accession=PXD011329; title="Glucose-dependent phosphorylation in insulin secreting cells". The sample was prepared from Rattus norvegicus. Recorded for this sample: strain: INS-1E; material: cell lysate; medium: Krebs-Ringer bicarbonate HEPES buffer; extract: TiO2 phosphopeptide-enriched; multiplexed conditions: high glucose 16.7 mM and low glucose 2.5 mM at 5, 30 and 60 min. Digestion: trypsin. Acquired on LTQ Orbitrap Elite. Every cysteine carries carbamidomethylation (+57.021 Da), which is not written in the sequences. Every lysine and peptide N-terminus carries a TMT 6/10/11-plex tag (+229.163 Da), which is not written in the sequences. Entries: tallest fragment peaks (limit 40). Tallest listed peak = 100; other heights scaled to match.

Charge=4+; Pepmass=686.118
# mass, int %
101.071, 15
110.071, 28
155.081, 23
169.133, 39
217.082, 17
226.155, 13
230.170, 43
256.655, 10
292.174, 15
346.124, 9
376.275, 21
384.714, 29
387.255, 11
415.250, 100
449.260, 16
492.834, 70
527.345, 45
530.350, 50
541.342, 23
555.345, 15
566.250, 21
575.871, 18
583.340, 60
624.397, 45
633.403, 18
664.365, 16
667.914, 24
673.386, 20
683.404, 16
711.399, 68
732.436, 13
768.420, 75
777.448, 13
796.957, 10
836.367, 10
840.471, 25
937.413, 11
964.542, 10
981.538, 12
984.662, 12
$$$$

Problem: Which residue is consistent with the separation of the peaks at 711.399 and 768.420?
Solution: Delta = 57.021; match: glycine (G) (residue mass 57.021).

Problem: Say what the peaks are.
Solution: immonium Q = 101.071, int. GP = 155.081, int. SE = 217.082, whole tag = 230.170, int. SEE = 346.124, y1 = 376.275, a2 = 387.255, b2 = 415.250, y8^3 = 449.260, y5^2 = 492.834, y6-98^2 = 527.345, y3 = 530.350, a4 = 555.345, y7-98^2 = 575.871, b4 = 583.340, y8-98^2 = 624.397, y9-98^2 = 667.914, y8^2 = 673.386, a5 = 683.404, b5 = 711.399, y10-98^2 = 732.436, b6 = 768.420, y11-98^2 = 796.957, y12-98^2 = 840.471, b8 = 964.542, y5 = 984.662

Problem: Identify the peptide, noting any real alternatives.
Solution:
  GQPAQGPVSEESPPS(ph)PKPGK [99%]

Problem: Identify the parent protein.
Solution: WASH complex subunit 2 (Washc2, Q80X08), residues 373 to 392 (other genes whose proteins hold it: 2).

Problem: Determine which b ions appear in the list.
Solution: b2, b4, b5, b6 and b8.

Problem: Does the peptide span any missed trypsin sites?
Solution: Zero missed sites.